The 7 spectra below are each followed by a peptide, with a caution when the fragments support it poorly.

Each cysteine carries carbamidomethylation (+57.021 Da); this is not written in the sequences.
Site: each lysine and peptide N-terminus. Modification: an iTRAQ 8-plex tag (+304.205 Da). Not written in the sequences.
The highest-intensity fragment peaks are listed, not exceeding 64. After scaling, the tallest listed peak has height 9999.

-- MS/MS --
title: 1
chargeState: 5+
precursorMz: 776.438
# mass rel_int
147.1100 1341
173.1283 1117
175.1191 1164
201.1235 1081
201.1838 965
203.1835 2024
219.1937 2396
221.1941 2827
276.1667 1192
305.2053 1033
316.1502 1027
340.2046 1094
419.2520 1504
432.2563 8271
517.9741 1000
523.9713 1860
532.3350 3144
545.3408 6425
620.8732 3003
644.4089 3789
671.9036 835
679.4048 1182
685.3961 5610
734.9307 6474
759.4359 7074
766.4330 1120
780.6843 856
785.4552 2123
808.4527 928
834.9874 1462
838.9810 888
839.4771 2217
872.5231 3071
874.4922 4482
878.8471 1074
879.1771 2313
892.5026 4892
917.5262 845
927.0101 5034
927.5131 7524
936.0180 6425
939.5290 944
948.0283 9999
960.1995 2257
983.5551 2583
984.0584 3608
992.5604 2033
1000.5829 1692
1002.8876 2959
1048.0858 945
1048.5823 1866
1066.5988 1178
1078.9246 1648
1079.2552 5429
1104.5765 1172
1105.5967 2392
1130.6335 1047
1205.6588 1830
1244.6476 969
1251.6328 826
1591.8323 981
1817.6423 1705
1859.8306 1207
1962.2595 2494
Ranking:
1. NLFEKEVTVDSIFAKDEQIDVLGVTR: 99%
Modifications: only the fixed ones; Calculated mass: 3877.1605 Da; Precursor neutral mass: 3877.154 Da; Order not fixed by the main ion series: D16-E17, G23-V24
Fragment assignments: 173.1283 = internal VT-CO, 175.1191 = y1, 201.1235 = internal VT, 276.1667 = y2, 316.1502 = internal TVD, 419.2520 = b1, 432.2563 = y4, 532.3350 = b2, 545.3408 = y5, 620.8732 = b5(2+), 644.4089 = y6, 679.4048 = b3, 685.3961 = b6(2+), 734.9307 = b7(2+), 759.4359 = y7, 766.4330 = internal FAKD, 785.4552 = b8(2+), 808.4527 = b4, 834.9874 = b9(2+), 838.9810 = y12(2+), 872.5231 = y8, 874.4922 = y13(2+), 878.8471 = b15(3+), 879.1771 = b15(3+) M+1, 892.5026 = b10(2+), 927.0101 = b11-H2O(2+), 927.5131 = b11-NH3(2+), 936.0180 = b11(2+), 939.5290 = y14-NH3(2+), 948.0283 = y14(2+), 960.1995 = b17(3+), 983.5551 = y9-NH3, 984.0584 = b12-NH3(2+), 992.5604 = b12(2+), 1000.5829 = y9, 1002.8876 = b18(3+), 1048.0858 = y16(2+), 1048.5823 = y16(2+) M+1, 1078.9246 = b20(3+), 1079.2552 = b20(3+) M+1, 1105.5967 = y17(2+), 1205.6588 = y19(2+), 1244.6476 = y11

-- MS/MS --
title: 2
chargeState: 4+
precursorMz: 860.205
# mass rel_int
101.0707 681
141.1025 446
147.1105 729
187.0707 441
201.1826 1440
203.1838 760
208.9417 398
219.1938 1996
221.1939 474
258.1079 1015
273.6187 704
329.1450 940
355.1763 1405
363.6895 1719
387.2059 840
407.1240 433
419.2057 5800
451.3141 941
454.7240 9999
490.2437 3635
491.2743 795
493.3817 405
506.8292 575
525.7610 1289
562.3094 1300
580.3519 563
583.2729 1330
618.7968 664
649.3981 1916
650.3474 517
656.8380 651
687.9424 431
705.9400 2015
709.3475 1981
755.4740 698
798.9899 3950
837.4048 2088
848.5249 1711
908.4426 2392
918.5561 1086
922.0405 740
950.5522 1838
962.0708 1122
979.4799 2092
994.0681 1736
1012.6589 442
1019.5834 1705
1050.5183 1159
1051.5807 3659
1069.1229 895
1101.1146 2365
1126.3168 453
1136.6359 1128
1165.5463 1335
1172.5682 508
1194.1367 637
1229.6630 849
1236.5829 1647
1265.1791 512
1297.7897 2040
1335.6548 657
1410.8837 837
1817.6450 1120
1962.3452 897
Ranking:
1. GEAM(ox)QAAADAVDSGM(ox)VSVIGLDKEK picked at isotope +1: 99%
Modifications: oxidation on M4 and oxidation on M15; Calculated mass: 3435.7993 Da; Precursor neutral mass: 3436.791 Da (M+1 peak); Order not fixed by the main ion series: G1-E2, G20-D22, K23-E24
Fragment assignments: 101.0707 = Q immonium, 187.0707 = internal AD, 258.1079 = internal AAD, 329.1450 = internal AAAD, 407.1240 = internal DSGM(ox), 451.3141 = y1, 491.2743 = b2, 506.8292 = y3(2+), 562.3094 = b3, 649.3981 = y6(2+), 705.9400 = y7(2+), 709.3475 = b4, 755.4740 = y8(2+), 798.9899 = y9(2+), 837.4048 = b5, 848.5249 = y10(2+), 908.4426 = b6, 918.5561 = y12-CH4SO(2+), 922.0405 = y11(2+), 950.5522 = y12(2+), 962.0708 = y13-CH4SO(2+), 979.4799 = b7, 994.0681 = y13(2+), 1012.6589 = y3, 1019.5834 = y14-CH4SO(2+), 1050.5183 = b8, 1051.5807 = y14(2+), 1069.1229 = y15-CH4SO(2+), 1101.1146 = y15(2+), 1136.6359 = y16(2+), 1165.5463 = b9, 1172.5682 = b10-CH4SO, 1194.1367 = y17(2+), 1229.6630 = y18(2+), 1236.5829 = b10, 1265.1791 = y19(2+), 1297.7897 = y6, 1335.6548 = b11, 1410.8837 = y7

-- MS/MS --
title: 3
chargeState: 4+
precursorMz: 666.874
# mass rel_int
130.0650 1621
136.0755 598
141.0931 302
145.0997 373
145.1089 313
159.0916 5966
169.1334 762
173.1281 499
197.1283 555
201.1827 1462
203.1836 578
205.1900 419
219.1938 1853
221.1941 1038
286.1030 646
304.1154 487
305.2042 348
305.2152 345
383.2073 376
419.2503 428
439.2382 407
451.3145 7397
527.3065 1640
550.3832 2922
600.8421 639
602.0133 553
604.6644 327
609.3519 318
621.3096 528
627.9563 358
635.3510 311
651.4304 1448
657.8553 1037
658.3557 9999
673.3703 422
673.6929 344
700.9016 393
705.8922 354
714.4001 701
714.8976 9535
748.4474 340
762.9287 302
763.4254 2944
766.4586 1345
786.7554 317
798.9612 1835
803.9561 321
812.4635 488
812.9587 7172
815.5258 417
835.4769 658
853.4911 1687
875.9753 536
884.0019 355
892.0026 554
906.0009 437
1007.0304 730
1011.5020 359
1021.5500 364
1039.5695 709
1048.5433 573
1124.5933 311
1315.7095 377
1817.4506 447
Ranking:
1. NSDKFDLPVWSDTVK picked at isotope +1: 99%
Modifications: only the fixed ones; Calculated mass: 2662.4734 Da; Precursor neutral mass: 2663.467 Da (M+1 peak); Order not fixed by the main ion series: S2-D3
Fragment assignments: 159.0916 = W immonium, 169.1334 = internal PV-CO, 197.1283 = internal PV, 286.1030 = internal SDT-H2O, 304.1154 = internal SDT, 305.2152 = intact tag, 383.2073 = internal PVW, 419.2503 = b1, 451.3145 = y1, 527.3065 = b4(2+), 550.3832 = y2, 600.8421 = b5(2+), 621.3096 = b3, 651.4304 = y3, 658.3557 = b6(2+), 705.8922 = b7-H2O(2+), 714.8976 = b7(2+), 748.4474 = y4-H2O, 763.4254 = b8(2+), 766.4586 = y4, 803.9561 = b9-H2O(2+), 812.9587 = b9(2+), 835.4769 = y5-H2O, 853.4911 = y5, 906.0009 = b10(2+), 1007.0304 = b12(2+), 1021.5500 = y6-H2O, 1039.5695 = y6, 1048.5433 = b13-H2O(2+), 1315.7095 = b6

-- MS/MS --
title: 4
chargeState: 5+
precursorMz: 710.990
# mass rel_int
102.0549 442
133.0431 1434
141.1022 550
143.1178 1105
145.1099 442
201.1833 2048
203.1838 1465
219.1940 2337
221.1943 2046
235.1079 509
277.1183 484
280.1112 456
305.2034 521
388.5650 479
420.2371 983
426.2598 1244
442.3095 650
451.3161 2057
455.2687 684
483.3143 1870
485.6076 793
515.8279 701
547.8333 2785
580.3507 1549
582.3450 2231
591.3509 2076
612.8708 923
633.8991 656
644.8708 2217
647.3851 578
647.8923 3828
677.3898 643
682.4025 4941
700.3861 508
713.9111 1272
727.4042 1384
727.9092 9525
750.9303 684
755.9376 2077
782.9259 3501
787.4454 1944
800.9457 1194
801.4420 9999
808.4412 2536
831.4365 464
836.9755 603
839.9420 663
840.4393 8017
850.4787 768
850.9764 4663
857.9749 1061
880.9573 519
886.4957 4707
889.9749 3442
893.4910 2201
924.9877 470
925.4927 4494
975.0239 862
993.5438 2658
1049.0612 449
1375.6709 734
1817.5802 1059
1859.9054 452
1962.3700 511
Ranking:
1. DIKESLCFVAVDFEEEM(ox)KK picked at isotope +1: 99%
Modifications: oxidation on M17; Calculated mass: 3548.9181 Da; Precursor neutral mass: 3549.914 Da (M+1 peak); Order not fixed by the main ion series: I2-K3, F13-E14
Fragment assignments: 102.0549 = E immonium, 133.0431 = C(cam) immonium, 277.1183 = internal FE, 420.2371 = b1, 442.3095 = y2(2+), 451.3161 = y1, 483.3143 = b3(2+), 515.8279 = y3(2+), 547.8333 = b4(2+), 580.3507 = y4(2+), 582.3450 = b5-H2O(2+), 591.3509 = b5(2+), 612.8708 = y5-CH4SO(2+), 644.8708 = y5(2+), 647.8923 = b6(2+), 700.3861 = y6-H2O(2+), 727.9092 = b7(2+), 750.9303 = y7-CH4SO(2+), 782.9259 = y7(2+), 801.4420 = b8(2+), 808.4412 = y8-CH4SO(2+), 831.4365 = y8-H2O(2+), 840.4393 = y8(2+), 850.9764 = b9(2+), 857.9749 = y9-CH4SO(2+), 886.4957 = b10(2+), 889.9749 = y9(2+), 893.4910 = y10-CH4SO(2+), 925.4927 = y10(2+), 975.0239 = y11(2+), 993.5438 = b12(2+)

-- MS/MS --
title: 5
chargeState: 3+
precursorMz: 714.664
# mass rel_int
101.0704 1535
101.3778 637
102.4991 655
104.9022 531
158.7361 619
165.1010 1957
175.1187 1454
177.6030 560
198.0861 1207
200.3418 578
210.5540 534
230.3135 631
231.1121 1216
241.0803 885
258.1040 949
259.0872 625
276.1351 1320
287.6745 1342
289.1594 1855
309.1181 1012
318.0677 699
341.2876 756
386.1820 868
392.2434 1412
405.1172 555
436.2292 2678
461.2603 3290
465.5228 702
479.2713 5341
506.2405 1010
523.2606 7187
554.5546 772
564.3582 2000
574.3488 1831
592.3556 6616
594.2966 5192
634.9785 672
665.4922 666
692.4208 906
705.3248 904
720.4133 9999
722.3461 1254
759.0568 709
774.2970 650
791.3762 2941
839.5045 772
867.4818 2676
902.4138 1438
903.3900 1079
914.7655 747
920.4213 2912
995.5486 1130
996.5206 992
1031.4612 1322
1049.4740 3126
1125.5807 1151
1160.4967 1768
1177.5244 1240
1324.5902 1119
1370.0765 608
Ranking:
1. SSLQFQEQ(deam)S(ph)QASFNR: 80%
2. SSLQFQ(deam)EQS(ph)QASFNR: 10%
Precursor neutral mass: 2140.970 Da
Fragment assignments (top candidate): 101.0704 = Q immonium, 175.1187 = y1, 241.0803 = internal EQ(deam)-H2O, 258.1040 = internal QE, 259.0872 = internal EQ(deam), 276.1351 = internal QF, 289.1594 = y2, 392.2434 = b1, 436.2292 = y3, 461.2603 = b2-H2O, 479.2713 = b2, 506.2405 = y4-NH3, 523.2606 = y4, 564.3582 = a3, 574.3488 = b3-H2O, 592.3556 = b3, 594.2966 = y5, 692.4208 = a4, 705.3248 = y6-NH3, 720.4133 = b4, 722.3461 = y6, 791.3762 = y7-H3PO4, 867.4818 = b5, 920.4213 = y8-H3PO4, 995.5486 = b6, 1049.4740 = y9-H3PO4, 1177.5244 = y10-H3PO4, 1324.5902 = y11-H3PO4

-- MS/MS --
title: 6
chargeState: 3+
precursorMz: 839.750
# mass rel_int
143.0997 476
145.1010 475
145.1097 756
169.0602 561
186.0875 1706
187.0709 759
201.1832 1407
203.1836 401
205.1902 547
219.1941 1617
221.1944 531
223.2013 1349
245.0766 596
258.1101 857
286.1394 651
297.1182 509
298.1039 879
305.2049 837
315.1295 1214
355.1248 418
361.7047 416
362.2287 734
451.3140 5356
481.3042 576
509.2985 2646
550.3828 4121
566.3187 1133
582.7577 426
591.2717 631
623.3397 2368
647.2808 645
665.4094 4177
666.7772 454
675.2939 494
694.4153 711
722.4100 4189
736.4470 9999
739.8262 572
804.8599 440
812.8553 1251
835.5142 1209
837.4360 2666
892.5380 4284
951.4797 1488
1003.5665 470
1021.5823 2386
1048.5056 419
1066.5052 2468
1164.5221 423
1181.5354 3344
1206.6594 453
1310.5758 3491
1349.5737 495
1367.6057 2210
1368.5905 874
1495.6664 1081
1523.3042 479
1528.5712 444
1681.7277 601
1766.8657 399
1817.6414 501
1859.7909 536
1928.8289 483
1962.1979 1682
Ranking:
1. GFGGVDNDDEGQEGVADVK picked at isotope +1: 99%
Modifications: only the fixed ones; Calculated mass: 2515.2288 Da; Precursor neutral mass: 2516.228 Da (M+1 peak); Order not fixed by the main ion series: none
Fragment assignments: 169.0602 = internal EG-H2O, 186.0875 = internal GQ, 187.0709 = internal EG, 245.0766 = internal DE, 258.1101 = internal QE, 286.1394 = internal EGV, 297.1182 = internal EGQ-H2O, 315.1295 = internal EGQ, 362.2287 = b1, 451.3140 = y1, 481.3042 = a2, 509.2985 = b2, 550.3828 = y2, 566.3187 = b3, 623.3397 = b4, 665.4094 = y3, 694.4153 = a5, 722.4100 = b5, 736.4470 = y4, 835.5142 = y5, 837.4360 = b6, 892.5380 = y6, 951.4797 = b7, 1003.5665 = y7-H2O, 1021.5823 = y7, 1048.5056 = b8-H2O, 1066.5052 = b8, 1164.5221 = b9-NH3, 1181.5354 = b9, 1206.6594 = y9, 1310.5758 = b10, 1349.5737 = b11-H2O, 1367.6057 = b11, 1368.5905 = b11 M+1, 1495.6664 = b12, 1681.7277 = b14

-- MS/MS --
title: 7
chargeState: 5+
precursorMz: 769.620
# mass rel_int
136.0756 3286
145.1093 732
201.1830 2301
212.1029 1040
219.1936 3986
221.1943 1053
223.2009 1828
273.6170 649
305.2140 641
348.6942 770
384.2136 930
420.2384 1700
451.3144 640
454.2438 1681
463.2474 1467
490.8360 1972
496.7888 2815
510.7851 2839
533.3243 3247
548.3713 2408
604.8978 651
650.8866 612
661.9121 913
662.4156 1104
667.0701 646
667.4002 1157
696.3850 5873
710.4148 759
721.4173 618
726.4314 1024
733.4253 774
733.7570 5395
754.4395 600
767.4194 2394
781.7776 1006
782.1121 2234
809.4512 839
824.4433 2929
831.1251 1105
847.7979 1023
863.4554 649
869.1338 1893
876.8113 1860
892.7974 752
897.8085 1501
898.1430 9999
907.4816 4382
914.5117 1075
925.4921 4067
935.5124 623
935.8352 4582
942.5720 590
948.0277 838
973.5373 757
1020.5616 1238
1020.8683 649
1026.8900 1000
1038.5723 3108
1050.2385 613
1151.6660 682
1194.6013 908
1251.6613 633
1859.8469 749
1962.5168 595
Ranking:
1. DLYAGTLLSDM(ox)SQEDKENIDKPK picked at isotope +1: 95%
Modifications: oxidation on M11; Calculated mass: 3842.0694 Da; Precursor neutral mass: 3843.064 Da (M+1 peak); Order not fixed by the main ion series: D10-M11, S12-E14, I19-D20
Fragment assignments: 136.0756 = Y immonium, 305.2140 = intact tag, 420.2384 = b1, 451.3144 = y1, 490.8360 = y3(2+), 533.3243 = b2, 548.3713 = y2, 604.8978 = y5(2+), 661.9121 = y6(2+), 662.4156 = y6(2+) M+1, 667.0701 = y9(3+), 667.4002 = y9(3+) M+1, 696.3850 = b3, 726.4314 = y7(2+), 767.4194 = b4, 781.7776 = y12(3+), 782.1121 = y12(3+) M+1, 824.4433 = b5, 869.1338 = y14(3+), 898.1430 = y15(3+), 907.4816 = b6-H2O, 925.4921 = b6, 935.8352 = y16(3+), 942.5720 = y8(2+), 973.5373 = y17(3+), 1020.5616 = b7-H2O, 1038.5723 = b7, 1151.6660 = b8

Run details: Origin (species): Phaeodactylum tricornutum. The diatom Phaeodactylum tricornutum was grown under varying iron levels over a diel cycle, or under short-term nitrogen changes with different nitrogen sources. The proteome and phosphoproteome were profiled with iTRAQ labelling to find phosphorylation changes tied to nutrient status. Spectra from LTQ Orbitrap Velos.